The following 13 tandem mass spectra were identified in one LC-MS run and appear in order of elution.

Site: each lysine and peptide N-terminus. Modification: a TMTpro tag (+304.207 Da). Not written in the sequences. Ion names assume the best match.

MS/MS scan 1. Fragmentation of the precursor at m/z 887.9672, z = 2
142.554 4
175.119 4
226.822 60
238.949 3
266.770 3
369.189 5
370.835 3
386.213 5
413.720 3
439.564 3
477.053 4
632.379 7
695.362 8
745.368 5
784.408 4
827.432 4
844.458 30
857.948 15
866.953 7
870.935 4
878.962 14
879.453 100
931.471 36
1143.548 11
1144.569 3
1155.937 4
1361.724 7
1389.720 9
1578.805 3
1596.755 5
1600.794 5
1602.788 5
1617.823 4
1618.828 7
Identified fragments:
m/z 175.119: y1
m/z 369.189: y3-NH3
m/z 386.213: y3
m/z 632.379: b4
m/z 695.362: b12²⁺
m/z 784.408: y8
m/z 827.432: b6-NH3
m/z 844.458: b6
m/z 878.962: prec-H2O²⁺
m/z 879.453: prec-NH3²⁺
m/z 931.471: y9
m/z 1143.548: y11
m/z 1361.724: a12
m/z 1389.720: b12
m/z 1600.794: b14
Likeliest peptide: GGGRPDFAQGAAPNR
Reliability: very likely, 90%

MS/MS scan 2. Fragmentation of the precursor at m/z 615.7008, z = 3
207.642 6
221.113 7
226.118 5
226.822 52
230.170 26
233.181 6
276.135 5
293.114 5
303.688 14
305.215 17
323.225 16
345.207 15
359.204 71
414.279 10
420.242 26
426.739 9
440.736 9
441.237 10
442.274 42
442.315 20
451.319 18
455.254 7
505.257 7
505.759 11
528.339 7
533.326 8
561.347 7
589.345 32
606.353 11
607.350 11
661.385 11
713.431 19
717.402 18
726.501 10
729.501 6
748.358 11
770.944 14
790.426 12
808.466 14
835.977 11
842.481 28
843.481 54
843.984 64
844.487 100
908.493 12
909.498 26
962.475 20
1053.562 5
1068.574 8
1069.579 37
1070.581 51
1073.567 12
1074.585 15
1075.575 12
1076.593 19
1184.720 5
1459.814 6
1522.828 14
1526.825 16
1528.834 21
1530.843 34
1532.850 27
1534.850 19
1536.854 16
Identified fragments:
m/z 305.215: intact tag
m/z 420.242: b1
m/z 442.315: y2²⁺
m/z 451.319: y1
m/z 528.339: y4²⁺
m/z 533.326: b2
m/z 661.385: b3
m/z 713.431: y7²⁺
m/z 790.426: b4
m/z 962.475: b6
m/z 1184.720: y5
Likeliest peptide: DLQEGDKK
Reliability: very likely, 90%

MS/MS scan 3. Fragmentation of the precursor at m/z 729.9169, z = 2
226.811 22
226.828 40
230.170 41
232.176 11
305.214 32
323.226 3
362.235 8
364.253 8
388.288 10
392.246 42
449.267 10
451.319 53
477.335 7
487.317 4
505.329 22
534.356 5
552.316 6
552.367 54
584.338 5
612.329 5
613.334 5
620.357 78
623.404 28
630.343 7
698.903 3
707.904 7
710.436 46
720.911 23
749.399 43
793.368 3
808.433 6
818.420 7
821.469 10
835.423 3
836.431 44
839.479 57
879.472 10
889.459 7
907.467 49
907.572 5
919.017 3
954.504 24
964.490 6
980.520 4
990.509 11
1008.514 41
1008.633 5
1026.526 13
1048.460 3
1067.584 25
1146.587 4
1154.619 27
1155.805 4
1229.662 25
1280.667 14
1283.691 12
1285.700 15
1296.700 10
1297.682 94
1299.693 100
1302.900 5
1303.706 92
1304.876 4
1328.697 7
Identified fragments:
m/z 305.214: intact tag
m/z 364.253: a1
m/z 392.246: b1
m/z 451.319: y1
m/z 477.335: a2
m/z 487.317: b2-H2O
m/z 505.329: b2
m/z 534.356: y2-H2O
m/z 552.367: y2
m/z 620.357: b3
m/z 623.404: y3
m/z 710.436: y4
m/z 720.911: prec-H2O²⁺
m/z 749.399: b4
m/z 808.433: a5
m/z 818.420: b5-H2O
m/z 821.469: y5-H2O
m/z 836.431: b5
m/z 839.479: y5
m/z 879.472: a6
m/z 889.459: b6-H2O
m/z 907.467: b6
m/z 954.504: y6
m/z 980.520: a7
m/z 990.509: b7-H2O
m/z 1008.514: b7
m/z 1067.584: y7
Likeliest peptide: SLDESATK
Reliability: near certain, 99%

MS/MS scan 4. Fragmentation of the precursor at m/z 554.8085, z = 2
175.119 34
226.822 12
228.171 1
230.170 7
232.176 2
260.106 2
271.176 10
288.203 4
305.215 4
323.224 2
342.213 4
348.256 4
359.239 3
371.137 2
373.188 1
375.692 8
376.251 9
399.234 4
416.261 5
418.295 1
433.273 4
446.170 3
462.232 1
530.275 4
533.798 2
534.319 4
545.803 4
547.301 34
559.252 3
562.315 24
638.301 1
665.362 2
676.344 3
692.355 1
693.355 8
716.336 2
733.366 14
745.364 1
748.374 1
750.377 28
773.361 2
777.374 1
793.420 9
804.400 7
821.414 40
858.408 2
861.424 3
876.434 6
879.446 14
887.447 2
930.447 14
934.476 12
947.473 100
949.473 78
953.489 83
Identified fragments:
m/z 175.119: y1
m/z 260.106: MGA internal
m/z 271.176: y2-NH3
m/z 288.203: y2
m/z 305.215: intact tag
m/z 342.213: y3-NH3
m/z 348.256: a1
m/z 359.239: y3
m/z 373.188: MGAL internal
m/z 376.251: b1
m/z 399.234: y4-NH3
m/z 416.261: y4
m/z 433.273: b2
m/z 530.275: y5-NH3
m/z 534.319: a3
m/z 545.803: prec-H2O²⁺
m/z 547.301: y5
m/z 562.315: b3
m/z 665.362: a4
m/z 676.344: y6
m/z 693.355: b4
m/z 716.336: y7-NH3
m/z 733.366: y7
m/z 750.377: b5
m/z 793.420: a6
m/z 821.414: b6
Likeliest peptide: AGEMGALR
Reliability: near certain, 99%

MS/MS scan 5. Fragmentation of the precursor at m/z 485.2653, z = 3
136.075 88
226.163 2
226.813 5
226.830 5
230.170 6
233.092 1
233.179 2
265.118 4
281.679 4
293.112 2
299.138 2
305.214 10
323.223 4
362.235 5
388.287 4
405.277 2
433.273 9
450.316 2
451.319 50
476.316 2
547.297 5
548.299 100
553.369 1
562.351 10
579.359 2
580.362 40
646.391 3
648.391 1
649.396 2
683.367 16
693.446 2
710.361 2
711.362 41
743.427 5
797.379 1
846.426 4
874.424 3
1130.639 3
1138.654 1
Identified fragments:
m/z 136.075: imm(Y)
m/z 226.163: y1²⁺
m/z 265.118: YE-CO internal
m/z 281.679: y2-H2O²⁺
m/z 293.112: YE internal
m/z 305.214: intact tag
m/z 362.235: b1
m/z 405.277: a2
m/z 433.273: b2
m/z 451.319: y1
m/z 548.299: b3
m/z 562.351: y2-H2O
m/z 580.362: y2
m/z 683.367: a4
m/z 711.362: b4
m/z 743.427: y3
m/z 846.426: a5
m/z 874.424: b5
Likeliest peptide: GADYYEK
Reliability: near certain, 99%

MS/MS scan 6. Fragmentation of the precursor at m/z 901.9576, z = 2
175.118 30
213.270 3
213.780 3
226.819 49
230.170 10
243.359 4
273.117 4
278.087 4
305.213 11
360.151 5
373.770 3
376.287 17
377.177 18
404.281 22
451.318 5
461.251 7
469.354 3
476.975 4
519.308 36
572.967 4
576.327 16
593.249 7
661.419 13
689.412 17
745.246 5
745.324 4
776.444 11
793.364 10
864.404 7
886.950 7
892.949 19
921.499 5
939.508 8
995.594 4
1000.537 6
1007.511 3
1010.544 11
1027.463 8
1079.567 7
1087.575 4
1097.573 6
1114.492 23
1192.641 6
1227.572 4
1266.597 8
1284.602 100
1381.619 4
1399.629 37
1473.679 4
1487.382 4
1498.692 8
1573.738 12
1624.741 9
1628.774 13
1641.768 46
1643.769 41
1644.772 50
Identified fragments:
m/z 175.118: y1
m/z 273.117: y2-NH3
m/z 305.213: intact tag
m/z 360.151: y3-NH3
m/z 376.287: a1
m/z 377.177: y3
m/z 404.281: b1
m/z 519.308: b2
m/z 576.327: b3
m/z 593.249: y5
m/z 661.419: a4
m/z 689.412: b4
m/z 776.444: b5
m/z 793.364: y7
m/z 864.404: y8
m/z 892.949: prec-H2O²⁺
m/z 921.499: b6-H2O
m/z 939.508: b6
m/z 1010.544: b7
m/z 1027.463: y9
m/z 1079.567: b8-H2O
m/z 1097.573: b8
m/z 1114.492: y10
m/z 1192.641: b9-H2O
m/z 1227.572: y11
m/z 1266.597: y12-H2O
m/z 1284.602: y12
m/z 1381.619: y13-H2O
m/z 1399.629: y13
Likeliest peptide: VDGISYASLSESDR
Reliability: near certain, 99%

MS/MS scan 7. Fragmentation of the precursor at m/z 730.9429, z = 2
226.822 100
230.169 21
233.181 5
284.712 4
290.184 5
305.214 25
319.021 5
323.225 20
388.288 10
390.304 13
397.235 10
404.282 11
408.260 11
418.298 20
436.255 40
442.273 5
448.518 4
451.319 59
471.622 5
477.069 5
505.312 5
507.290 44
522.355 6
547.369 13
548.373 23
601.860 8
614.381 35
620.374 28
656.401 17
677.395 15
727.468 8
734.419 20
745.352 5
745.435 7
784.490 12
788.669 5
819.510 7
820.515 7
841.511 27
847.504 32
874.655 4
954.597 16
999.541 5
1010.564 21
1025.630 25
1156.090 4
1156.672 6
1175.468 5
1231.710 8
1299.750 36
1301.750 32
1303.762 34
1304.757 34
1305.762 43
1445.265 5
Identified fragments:
m/z 305.214: intact tag
m/z 408.260: a1
m/z 436.255: b1
m/z 451.319: y1
m/z 507.290: b2
m/z 614.381: y2
m/z 620.374: b3
m/z 677.395: b4
m/z 727.468: y3
m/z 734.419: b5
m/z 784.490: y4
m/z 819.510: a6
m/z 841.511: y5
m/z 847.504: b6
m/z 954.597: y6
m/z 1010.564: b7
m/z 1025.630: y7
Likeliest peptide: MALGGLYK
Reliability: near certain, 99%

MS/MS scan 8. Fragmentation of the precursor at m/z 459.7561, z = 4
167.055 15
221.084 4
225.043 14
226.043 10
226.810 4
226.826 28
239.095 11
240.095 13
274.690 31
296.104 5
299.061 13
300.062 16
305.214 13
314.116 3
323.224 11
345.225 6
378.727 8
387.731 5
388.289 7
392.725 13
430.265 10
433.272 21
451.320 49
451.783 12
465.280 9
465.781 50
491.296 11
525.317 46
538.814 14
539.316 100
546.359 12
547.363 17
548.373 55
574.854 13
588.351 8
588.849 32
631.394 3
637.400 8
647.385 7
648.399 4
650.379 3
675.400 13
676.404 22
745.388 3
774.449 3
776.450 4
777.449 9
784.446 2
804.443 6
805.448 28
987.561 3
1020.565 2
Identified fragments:
m/z 305.214: intact tag
m/z 387.731: y3²⁺
m/z 392.725: b4²⁺
m/z 451.320: y1
m/z 491.296: b1
m/z 637.400: y2
m/z 647.385: b3
m/z 774.449: y3
m/z 784.446: b4
Likeliest peptide: WVGHFMHWK
Reliability: very likely, 90%

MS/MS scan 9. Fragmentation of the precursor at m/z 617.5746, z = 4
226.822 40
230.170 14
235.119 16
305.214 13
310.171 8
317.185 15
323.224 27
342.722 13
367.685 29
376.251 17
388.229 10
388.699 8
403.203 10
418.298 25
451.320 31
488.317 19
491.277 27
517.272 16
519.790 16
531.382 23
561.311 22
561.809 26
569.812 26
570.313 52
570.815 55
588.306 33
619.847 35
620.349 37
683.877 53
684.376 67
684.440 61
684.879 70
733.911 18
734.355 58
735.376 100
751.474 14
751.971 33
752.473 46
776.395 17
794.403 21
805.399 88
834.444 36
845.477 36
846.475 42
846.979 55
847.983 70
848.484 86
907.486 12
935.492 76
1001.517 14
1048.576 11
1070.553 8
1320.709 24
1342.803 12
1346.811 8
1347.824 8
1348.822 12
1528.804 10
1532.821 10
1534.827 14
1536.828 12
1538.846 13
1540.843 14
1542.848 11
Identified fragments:
m/z 305.214: intact tag
m/z 342.722: y6²⁺
m/z 488.317: y4
m/z 491.277: b2
m/z 684.440: y6
m/z 776.395: b5-H2O
m/z 794.403: b5
m/z 907.486: b6
m/z 1070.553: b7
Likeliest peptide: EGMATIYNENGEAVPVTVLR
Reliability: very likely, 90%
Probable co-eluting peptide: ADQDAITVFAENVR, 3+, precursor 618.33. Ions: y3 388.229, y4 517.272, y5 588.306, y6 735.376, b5 805.399, y7 834.444, y8 935.492, y9 1048.576

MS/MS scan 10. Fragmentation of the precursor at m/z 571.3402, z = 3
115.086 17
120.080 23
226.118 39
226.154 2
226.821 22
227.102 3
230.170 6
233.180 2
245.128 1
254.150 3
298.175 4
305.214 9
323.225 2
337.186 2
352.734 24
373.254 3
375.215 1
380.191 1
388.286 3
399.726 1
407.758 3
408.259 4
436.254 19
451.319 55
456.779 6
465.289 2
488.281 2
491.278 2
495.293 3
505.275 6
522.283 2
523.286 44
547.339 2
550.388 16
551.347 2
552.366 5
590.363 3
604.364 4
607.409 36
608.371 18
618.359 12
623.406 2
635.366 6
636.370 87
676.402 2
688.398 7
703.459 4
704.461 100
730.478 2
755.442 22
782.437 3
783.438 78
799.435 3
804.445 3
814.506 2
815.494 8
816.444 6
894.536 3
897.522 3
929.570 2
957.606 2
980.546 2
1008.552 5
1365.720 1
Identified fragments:
m/z 120.080: imm(F)
m/z 226.118: PQ internal
m/z 245.128: FP internal
m/z 254.150: PGV internal
m/z 305.214: intact tag
m/z 352.734: y4²⁺
m/z 380.191: PQPG internal
m/z 408.259: a1
m/z 436.254: b1
m/z 451.319: y1
m/z 456.779: y6-NH3²⁺
m/z 465.289: y6²⁺
m/z 495.293: a2
m/z 505.275: b2-H2O
m/z 523.286: b2
m/z 550.388: y2
m/z 607.409: y3
m/z 608.371: a3
m/z 618.359: b3-H2O
m/z 636.370: b3
m/z 704.461: y4
m/z 755.442: a4
m/z 783.438: b4
m/z 815.494: y5-NH3
m/z 929.570: y6
m/z 1008.552: b6
Likeliest peptide: MSLFPQPGVK
Reliability: near certain, 99%

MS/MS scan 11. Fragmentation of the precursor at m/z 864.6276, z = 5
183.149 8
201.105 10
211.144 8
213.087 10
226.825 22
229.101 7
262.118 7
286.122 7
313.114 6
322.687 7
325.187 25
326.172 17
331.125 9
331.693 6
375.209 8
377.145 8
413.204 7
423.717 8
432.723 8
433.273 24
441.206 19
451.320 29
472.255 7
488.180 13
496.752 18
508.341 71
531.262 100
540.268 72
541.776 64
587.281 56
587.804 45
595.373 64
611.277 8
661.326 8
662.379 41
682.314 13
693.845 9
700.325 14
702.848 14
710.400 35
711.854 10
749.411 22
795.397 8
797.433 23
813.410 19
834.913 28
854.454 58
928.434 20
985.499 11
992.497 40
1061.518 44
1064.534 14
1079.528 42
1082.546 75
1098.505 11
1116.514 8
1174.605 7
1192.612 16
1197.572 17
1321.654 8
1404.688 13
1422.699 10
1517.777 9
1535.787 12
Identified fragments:
m/z 183.149: LP-CO internal
m/z 201.105: PM-CO internal
m/z 211.144: LP internal
m/z 213.087: DP internal
m/z 229.101: PM internal
m/z 262.118: NF internal
m/z 286.122: PMG internal
m/z 313.114: QSD-H2O internal
m/z 325.187: PLN internal
m/z 331.125: QSD internal
m/z 377.145: NFD internal
m/z 433.273: b1
m/z 441.206: PTGGQ internal
m/z 451.320: y1
m/z 472.255: PLNF internal
m/z 488.180: PMGSD internal
m/z 508.341: y2
m/z 541.776: y8²⁺
m/z 587.281: PLNFD internal
m/z 595.373: y3
m/z 662.379: b3
m/z 710.400: y4
m/z 749.411: b4
m/z 797.433: y5
m/z 834.913: y13²⁺
m/z 854.454: y6
m/z 985.499: y7
m/z 992.497: b6
m/z 1061.518: b7-H2O
m/z 1064.534: y8-H2O
m/z 1079.528: b7
m/z 1082.546: y8
m/z 1174.605: b8-H2O
m/z 1192.612: b8
m/z 1197.572: y9
m/z 1321.654: b9
m/z 1404.688: b10-H2O
m/z 1422.699: b10
m/z 1517.777: b11-H2O
m/z 1535.787: b11
Likeliest peptide: QTQSDQSIETLPTGGQSTAIDSTPLNFDPMGSDSGK
Reliability: near certain, 99%

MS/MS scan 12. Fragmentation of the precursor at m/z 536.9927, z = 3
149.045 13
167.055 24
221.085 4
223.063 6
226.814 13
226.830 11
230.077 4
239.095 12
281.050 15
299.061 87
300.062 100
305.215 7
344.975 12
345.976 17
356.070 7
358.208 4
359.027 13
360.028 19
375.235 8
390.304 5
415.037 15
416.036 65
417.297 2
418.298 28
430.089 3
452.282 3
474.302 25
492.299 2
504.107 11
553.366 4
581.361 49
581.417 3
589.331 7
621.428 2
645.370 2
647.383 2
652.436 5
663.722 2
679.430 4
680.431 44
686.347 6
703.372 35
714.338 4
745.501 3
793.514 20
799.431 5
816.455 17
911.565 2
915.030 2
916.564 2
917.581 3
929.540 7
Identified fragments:
m/z 305.215: intact tag
m/z 358.208: y3-NH3
m/z 375.235: y3
m/z 390.304: a1
m/z 418.298: b1
m/z 474.302: y4
m/z 553.366: a2
m/z 581.361: b2
m/z 589.331: y5
m/z 652.436: a3
m/z 680.431: b3
m/z 686.347: y6-NH3
m/z 703.372: y6
m/z 793.514: b4
m/z 799.431: y7-NH3
m/z 816.455: y7
m/z 929.540: y8
Likeliest peptide: LYVLINDVSLR
Reliability: near certain, 99%

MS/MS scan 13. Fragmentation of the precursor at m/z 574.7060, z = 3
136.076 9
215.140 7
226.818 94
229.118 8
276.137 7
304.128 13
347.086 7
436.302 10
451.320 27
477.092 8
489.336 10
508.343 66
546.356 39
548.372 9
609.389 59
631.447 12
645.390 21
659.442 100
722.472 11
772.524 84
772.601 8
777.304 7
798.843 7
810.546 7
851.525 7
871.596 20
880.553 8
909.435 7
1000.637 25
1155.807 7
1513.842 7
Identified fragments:
m/z 215.140: LT internal
m/z 229.118: VE internal
m/z 451.320: y1
m/z 489.336: b2
m/z 508.343: y2
m/z 546.356: b3
m/z 609.389: y3
m/z 631.447: a4
m/z 659.442: b4
m/z 722.472: y4
m/z 772.524: b5
m/z 851.525: y5
m/z 871.596: b6
m/z 1000.637: b7
Likeliest peptide: LAGILVELTGK
Reliability: near certain, 99%

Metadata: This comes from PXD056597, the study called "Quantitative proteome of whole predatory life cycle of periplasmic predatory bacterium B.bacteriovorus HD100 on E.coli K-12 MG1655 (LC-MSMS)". Sample source (organism): Bdellovibrio bacteriovorus HD100. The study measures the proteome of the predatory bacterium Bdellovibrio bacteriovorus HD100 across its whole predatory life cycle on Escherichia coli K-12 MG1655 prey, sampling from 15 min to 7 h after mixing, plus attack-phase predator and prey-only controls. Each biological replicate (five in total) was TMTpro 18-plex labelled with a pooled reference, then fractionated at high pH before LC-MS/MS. Experimental condition: strain: HD100 and K-12 MG1655; material: cell pellet; genotype: wild type; medium: Ca/HEPES buffer. The peptides result from digestion with trypsin. MS used: Orbitrap Fusion Lumos.